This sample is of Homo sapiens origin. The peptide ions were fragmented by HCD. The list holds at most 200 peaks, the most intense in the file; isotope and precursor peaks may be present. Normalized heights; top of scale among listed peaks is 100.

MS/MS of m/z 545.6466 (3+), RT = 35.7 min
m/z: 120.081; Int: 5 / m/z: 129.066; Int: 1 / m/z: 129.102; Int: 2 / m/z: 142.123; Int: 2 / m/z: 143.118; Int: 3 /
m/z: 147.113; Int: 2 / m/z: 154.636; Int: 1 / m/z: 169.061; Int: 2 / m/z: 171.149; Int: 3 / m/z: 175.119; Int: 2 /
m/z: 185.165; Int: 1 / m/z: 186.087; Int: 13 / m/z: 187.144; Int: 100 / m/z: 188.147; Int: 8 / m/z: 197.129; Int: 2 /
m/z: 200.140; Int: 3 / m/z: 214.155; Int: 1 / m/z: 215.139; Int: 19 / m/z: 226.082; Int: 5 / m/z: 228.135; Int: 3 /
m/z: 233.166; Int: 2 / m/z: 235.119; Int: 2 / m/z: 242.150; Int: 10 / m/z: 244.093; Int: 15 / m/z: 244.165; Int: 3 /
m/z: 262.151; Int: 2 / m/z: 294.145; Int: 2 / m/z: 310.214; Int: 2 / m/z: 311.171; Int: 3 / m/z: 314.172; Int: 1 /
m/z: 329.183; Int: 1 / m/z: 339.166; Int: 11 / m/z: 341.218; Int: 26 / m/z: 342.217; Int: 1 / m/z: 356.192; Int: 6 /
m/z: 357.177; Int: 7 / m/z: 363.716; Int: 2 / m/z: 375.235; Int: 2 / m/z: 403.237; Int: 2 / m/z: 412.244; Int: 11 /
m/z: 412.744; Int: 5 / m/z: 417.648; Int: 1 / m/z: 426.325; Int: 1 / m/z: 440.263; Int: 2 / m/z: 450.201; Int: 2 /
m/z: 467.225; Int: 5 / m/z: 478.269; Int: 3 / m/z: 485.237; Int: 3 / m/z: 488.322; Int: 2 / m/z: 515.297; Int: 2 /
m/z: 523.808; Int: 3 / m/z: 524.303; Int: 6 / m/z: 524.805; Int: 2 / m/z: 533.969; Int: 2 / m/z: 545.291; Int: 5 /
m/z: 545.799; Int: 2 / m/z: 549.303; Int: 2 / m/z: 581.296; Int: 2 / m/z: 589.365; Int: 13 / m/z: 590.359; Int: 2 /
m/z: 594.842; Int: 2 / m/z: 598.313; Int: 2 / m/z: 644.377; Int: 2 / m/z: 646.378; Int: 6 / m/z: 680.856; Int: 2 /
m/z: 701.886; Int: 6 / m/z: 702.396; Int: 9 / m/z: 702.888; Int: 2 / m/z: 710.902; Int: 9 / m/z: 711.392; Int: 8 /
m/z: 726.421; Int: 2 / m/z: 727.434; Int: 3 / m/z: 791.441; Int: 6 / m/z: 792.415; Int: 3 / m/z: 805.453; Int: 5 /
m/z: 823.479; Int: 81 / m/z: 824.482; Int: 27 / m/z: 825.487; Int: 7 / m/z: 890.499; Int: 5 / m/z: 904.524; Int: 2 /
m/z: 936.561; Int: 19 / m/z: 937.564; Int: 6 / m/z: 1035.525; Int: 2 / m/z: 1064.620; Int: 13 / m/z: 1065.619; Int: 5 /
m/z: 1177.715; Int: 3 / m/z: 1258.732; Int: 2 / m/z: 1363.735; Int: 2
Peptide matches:
* TIENIQLPHTLLSR | confident, 99%
Molecular formula: C72H123N21O22
Theoretical neutral mass: 1633.9152 Da
Error: +1.7 ppm
Intensity explained: 72%
Backbone bonds with an ion: 12 of 13
Order not fixed by the main ion series: T1-I2
Identified fragments:
175.119 y1+
262.151 y2+
375.235 y3+
488.322 y4+
589.365 y5+
726.421 y6+
363.716 y6++
823.479 y7+
412.244 y7++
936.561 y8+
1064.620 y9+
1177.715 y10+
646.378 y11++
710.902 y12++
215.139 b2+
403.237 y7-H2O++
523.808 y9-H2O++
524.303 y9-NH3++
701.886 y12-H2O++
197.129 b2-H2O+
187.144 a2+
200.140 int. NI-CO
214.155 int. IQ-CO
226.082 int. EN-H2O
228.135 int. NI
235.119 int. PH
242.150 int. IQ
244.093 int. EN
339.166 int. IEN-H2O
356.192 int. NIQ
357.177 int. IEN
485.237 int. ENIQ
188.147 a2+ iso1
412.744 y7++ iso1
524.805 y9-NH3++ iso1
824.482 y7+ iso1
825.487 y7+ iso2
937.564 y8+ iso1
1065.619 y9+ iso1